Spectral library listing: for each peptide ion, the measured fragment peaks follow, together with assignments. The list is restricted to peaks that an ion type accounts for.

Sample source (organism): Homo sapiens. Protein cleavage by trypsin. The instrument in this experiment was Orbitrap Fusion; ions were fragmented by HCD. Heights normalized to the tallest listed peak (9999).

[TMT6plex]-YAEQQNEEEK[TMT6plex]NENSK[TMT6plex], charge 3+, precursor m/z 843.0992
> (230.170,9999) = cleaved tag
> (365.239,1307) = a(1)
> (376.274,1219) = y(1)
> (393.232,2439) = b(1)
> (436.272,448) = a(2)
> (463.309,1128) = y(2)
> (464.268,1719) = b(2)
> (565.313,594) = a(3)
> (577.349,1457) = y(3)
> (589.347,1425) = y(6)(2+)
> (593.312,2269) = b(3)
> (653.875,761) = y(7)(2+)
> (706.392,829) = y(4)
> (718.389,894) = y(8)(2+)
> (721.366,1123) = b(4)
> (820.428,1488) = y(5)
> (831.416,560) = b(5)-18
> (837.087,466) = parent-18(3+)
> (837.428,1752) = parent-17(3+)
> (839.933,809) = y(10)(2+)
> (849.423,994) = b(5)
> (854.426,393) = b(10)(2+)
> (895.442,388) = y(11)-17(2+)
> (903.964,394) = y(11)(2+)
> (911.438,374) = b(11)(2+)
> (959.476,616) = y(12)-17(2+)
> (963.479,750) = b(6)
> (967.979,743) = y(12)(2+)
> (975.966,334) = b(12)(2+)
> (1023.507,407) = y(13)-18(2+)
> (1032.500,536) = y(13)(2+)
> (1068.024,608) = y(14)(2+)
> (1076.499,397) = b(14)(2+)
> (1092.520,724) = b(7)
> (1221.564,780) = b(8)
> (1350.588,712) = b(9)
> (1435.756,471) = y(8)
Confidence: very high

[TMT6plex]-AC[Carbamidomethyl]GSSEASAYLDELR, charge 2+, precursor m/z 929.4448
> (136.075,3215) = immonium Y
> (158.091,1588) = y(1)-17
> (175.118,6411) = y(1)
> (230.169,9999) = cleaved tag
> (245.076,784) = int DE
> (271.173,802) = y(2)-17
> (273.211,2330) = a(1)
> (288.202,4828) = y(2)
> (301.207,3259) = b(1)
> (392.179,542) = int YLD
> (399.236,632) = y(3)-18
> (417.244,6532) = y(3)
> (433.238,948) = a(2)
> (461.235,1664) = b(2)
> (515.243,632) = y(4)-17
> (532.271,776) = y(4)
> (577.296,615) = a(4)
> (605.290,1396) = b(4)
> (645.351,485) = y(5)
> (692.315,864) = b(5)
> (793.368,652) = a(6)
> (808.407,688) = y(6)
> (821.364,2319) = b(6)
> (879.446,604) = y(7)
> (920.432,1024) = parent-18(2+)
> (961.422,681) = b(8)-18
> (966.482,619) = y(8)
> (979.432,1830) = b(8)
> (1022.469,600) = a(9)
> (1032.455,769) = b(9)-18
> (1037.521,1789) = y(9)
> (1050.471,3123) = b(9)
> (1213.544,1896) = b(10)
> (1253.579,876) = y(11)
> (1397.635,1567) = y(13)
> (1441.651,2105) = b(12)
> (1557.687,1710) = y(14)
> (1570.672,816) = b(13)
Confidence: very high

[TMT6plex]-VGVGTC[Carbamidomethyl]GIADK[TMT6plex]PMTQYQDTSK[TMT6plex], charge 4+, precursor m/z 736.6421
> (133.042,1383) = immonium C(cam)
> (136.075,5161) = immonium Y
> (201.106,873) = int PM-28
> (229.100,874) = int PM
> (230.114,918) = int TQ
> (230.169,9999) = cleaved tag
> (292.128,721) = int QY
> (301.242,842) = a(1)
> (329.237,1825) = b(1)
> (330.148,704) = int PMT
> (376.273,5087) = y(1)
> (395.219,575) = y(5)-18(2+)
> (457.332,618) = a(3)
> (458.204,676) = int PMTQ
> (463.306,5014) = y(2)
> (473.288,854) = int DK[TMT6plex]
> (485.327,2729) = b(3)
> (542.348,2438) = b(4)
> (544.327,2340) = int ADK[TMT6plex]
> (564.354,5551) = y(3)
> (625.387,948) = b(5)-18
> (643.396,2167) = b(5)
> (661.369,997) = y(4)-18
> (679.380,7001) = y(4)
> (758.932,5278) = b(11)(2+)
> (790.410,1511) = y(5)-17
> (803.429,1456) = b(6)
> (807.441,2954) = y(5)
> (860.449,6454) = b(7)
> (872.971,693) = b(13)(2+)
> (873.475,1088) = b(13)(2+) 13C
> (914.494,652) = b(14)-18(2+)
> (945.535,721) = a(8)
> (970.500,1351) = y(6)
> (973.532,1795) = b(8)
> (986.020,665) = y(13)(2+)
> (987.528,1867) = b(15)(2+)
> (1159.593,2932) = b(10)
Confidence: very high

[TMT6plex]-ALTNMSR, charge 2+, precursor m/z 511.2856
> (158.093,1231) = y(1)-17
> (175.119,5703) = y(1)
> (230.170,9999) = cleaved tag
> (245.125,581) = y(2)-17
> (273.214,1016) = a(1)
> (301.207,647) = b(1)
> (414.293,552) = b(2)
> (515.343,723) = b(3)
> (601.392,327) = a(4)
> (608.284,380) = y(5)
> (629.383,1597) = b(4)
> (721.373,541) = y(6)
> (760.423,368) = b(5)
> (847.464,445) = b(6)
Confidence: very high

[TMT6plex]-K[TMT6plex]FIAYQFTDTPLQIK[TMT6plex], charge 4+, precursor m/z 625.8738
> (120.080,9999) = immonium F
> (136.075,3986) = immonium Y
> (183.149,1897) = int PL-28
> (211.143,861) = int PL
> (217.082,870) = int TD
> (230.169,6244) = cleaved tag
> (339.201,867) = int PLQ
> (376.275,8334) = y(1)
> (414.282,741) = y(5)(2+)
> (424.295,1009) = b(3)(2+)
> (459.810,1604) = b(4)(2+)
> (489.361,4250) = y(2)
> (541.346,3808) = b(5)(2+)
> (600.390,1335) = y(3)-17
> (605.372,5678) = b(6)(2+)
> (617.415,2040) = y(3)
> (678.905,1719) = b(7)(2+)
> (729.433,1232) = b(8)(2+)
> (730.493,839) = y(4)
> (786.941,2717) = b(9)(2+)
> (827.553,1083) = y(5)
Confidence: very high